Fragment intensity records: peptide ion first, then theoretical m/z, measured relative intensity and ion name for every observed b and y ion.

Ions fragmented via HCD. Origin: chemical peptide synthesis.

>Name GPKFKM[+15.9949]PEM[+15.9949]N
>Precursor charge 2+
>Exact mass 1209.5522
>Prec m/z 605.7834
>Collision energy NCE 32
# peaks
{133.061, 29} <y1> / {155.081, 54} <b2> / {280.096, 80} <y2> / {283.176, 54} <b3> / {430.245, 77} <b4> / {466.239, 25} <b8^2> / {506.192, 100} <y4> / {528.746, 23} <y8^2> / {539.757, 22} <b9^2> / {558.340, 23} <b5>
{577.273, 17} <y9^2> / {653.227, 24} <y5> / {705.375, 42} <b6> / {781.322, 24} <y6> / {928.390, 62} <y7> / {1056.485, 19} <y8>

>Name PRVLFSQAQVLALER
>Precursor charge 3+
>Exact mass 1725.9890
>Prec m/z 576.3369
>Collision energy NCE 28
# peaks
{175.119, 6} <y1> / {254.161, 3} <b2> / {301.187, 5} <y5^2> / {304.162, 7} <y2> / {307.195, 2} <b5^2> / {350.711, 6} <b6^2> / {353.230, 2} <b3> / {414.740, 24} <b7^2> / {417.246, 17} <y3> / {450.259, 21} <b8^2>
{466.314, 11} <b4> / {488.283, 56} <y4> / {514.288, 40} <b9^2> / {563.822, 22} <b10^2> / {601.367, 100} <y5> / {613.382, 18} <b5> / {620.364, 3} <b11^2> / {655.883, 3} <b12^2> / {700.435, 74} <y6> / {828.494, 58} <y7>
{899.531, 39} <y8> / {1027.568, 21} <b9> / {1126.637, 6} <b10>

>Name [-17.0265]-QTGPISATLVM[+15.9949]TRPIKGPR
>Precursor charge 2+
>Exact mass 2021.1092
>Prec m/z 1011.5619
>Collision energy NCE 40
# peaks
{175.119, 35} <y1> / {272.172, 19} <y2> / {329.193, 36} <y3> / {367.161, 52} <b4> / {457.288, 21} <y4> / {480.245, 97} <b5> / {567.277, 53} <b6> / {570.372, 5} <y5> / {638.314, 7} <b7> / {667.425, 100} <y6>
{739.362, 17} <b8> / {823.526, 10} <y7> / {924.574, 8} <y8> / {951.515, 7} <b10>

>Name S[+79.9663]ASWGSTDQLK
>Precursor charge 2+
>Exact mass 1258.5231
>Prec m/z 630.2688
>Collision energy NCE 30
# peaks
{147.113, 22} <y1> / {239.043, 10} <b2> / {260.197, 10} <y2> / {326.075, 14} <b3> / {388.255, 5} <y3> / {467.735, 5} <y8^2> / {503.282, 5} <y4> / {604.330, 9} <y5> / {691.362, 17} <y6> / {748.384, 100} <y7>
{934.463, 39} <y8> / {1021.495, 14} <y9>

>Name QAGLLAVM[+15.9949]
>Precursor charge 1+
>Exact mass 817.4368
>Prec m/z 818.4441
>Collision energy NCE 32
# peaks
{166.053, 100} <y1> / {200.103, 35} <b2> / {257.124, 51} <b3> / {265.122, 93} <y2> / {336.159, 37} <y3> / {370.208, 87} <b4> / {449.243, 35} <y4> / {483.293, 38} <b5> / {554.330, 38} <b6> / {653.398, 15} <b7>

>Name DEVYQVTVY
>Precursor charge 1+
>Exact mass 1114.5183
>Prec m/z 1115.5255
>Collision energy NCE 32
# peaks
{245.077, 84} <b2> / {281.150, 2} <y2> / {344.145, 100} <b3> / {507.209, 23} <b4> / {635.267, 13} <b5> / {734.336, 7} <b6> / {835.383, 2} <b7>